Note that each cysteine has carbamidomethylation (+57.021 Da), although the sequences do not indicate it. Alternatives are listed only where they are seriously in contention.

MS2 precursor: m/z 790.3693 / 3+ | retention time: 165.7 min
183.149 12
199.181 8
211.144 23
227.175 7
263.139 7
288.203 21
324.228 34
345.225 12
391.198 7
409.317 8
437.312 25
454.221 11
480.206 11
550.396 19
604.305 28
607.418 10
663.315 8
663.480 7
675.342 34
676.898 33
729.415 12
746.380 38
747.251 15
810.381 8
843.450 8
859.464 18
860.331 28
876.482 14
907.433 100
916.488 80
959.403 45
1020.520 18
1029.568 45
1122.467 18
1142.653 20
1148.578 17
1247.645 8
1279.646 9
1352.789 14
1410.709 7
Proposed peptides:
1. [Carbamyl]-HNYECLVYVQLPFMEDLR - 0.99
Modified residues: carbamylation on the N-terminus
Molecular formula: C106H157N27O31S2
Theoretical neutral mass: 2368.0980 Da
Source protein: X-ray repair cross-complementing protein 5 (XRCC5, P13010)
Residues: 414-431
Species: Homo sapiens
Order taken from the database: H1-C5, M14-D16, L17-R18
Explained peaks:
internal LP-CO 183.15
internal LP 211.14
internal VY 263.14
y2 288.20
internal YVQ 391.20
y7^2 454.22
b7^2 480.21
y5 663.32
y12-H2O^2 746.38
b5 747.25
y6 810.38
b6 860.33
y7 907.43
b7 959.40
y8 1020.52
b8 1122.47
y9 1148.58
y10 1247.65
y11 1410.71
Likely interfering peptide: LLPLLLGLAAGSDLGR (2+), giving b2 227.18, b3 324.23, y3 345.23, b4 437.31, b5 550.40, y6 604.31, b6 663.48, y7 675.34, y9 859.46, y10 916.49, y11 1029.57, y12 1142.65, y14 1352.79

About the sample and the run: Origin (species): Homo sapiens. The proteins were cleaved with trypsin. The fragmentation method was HCD.